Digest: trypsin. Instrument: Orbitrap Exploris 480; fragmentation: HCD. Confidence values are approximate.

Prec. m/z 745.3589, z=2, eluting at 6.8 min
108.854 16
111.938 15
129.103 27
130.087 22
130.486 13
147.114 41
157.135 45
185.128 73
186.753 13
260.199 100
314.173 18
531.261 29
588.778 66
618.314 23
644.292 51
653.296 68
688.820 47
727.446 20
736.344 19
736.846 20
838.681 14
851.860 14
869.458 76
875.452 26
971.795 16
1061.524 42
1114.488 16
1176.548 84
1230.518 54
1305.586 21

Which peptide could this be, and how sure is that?
LAEN(+0.98)GEEKNEDIK
ID confidence: very high

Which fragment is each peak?
260.199 [y2]; 1176.548 [y10]; 185.128 [b2]; 653.296 [y11 2+]; 588.778 [y10 2+]; 1230.518 [b11]; 644.292 [y11-H2O 2+]; 688.820 [y12 2+]; 157.135 [a2]; 1061.524 [y9]; 147.114 [y1]; 531.261 [y9 2+]; 129.103 [y1-H2O]; 875.452 [y7]; 618.314 [y5]; 130.087 [y1-NH3]; 1305.586 [y11]; 736.846 [p-NH3 2+]; 736.344 [p-H2O 2+]; 314.173 [b3]

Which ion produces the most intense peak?
The peak at m/z 260.199 comes from y2, that is, the last 2 residues (IK), charge 1+.

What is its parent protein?
Endonuclease, Uma2 (Restriction endonuclease fold) (DEACI_0121, A0A8S0Y1I0), residues 72 to 84.

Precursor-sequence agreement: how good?
The error is +5.9 ppm, given a calculated m/z of 745.3545.

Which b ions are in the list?
b2, b3 and b11.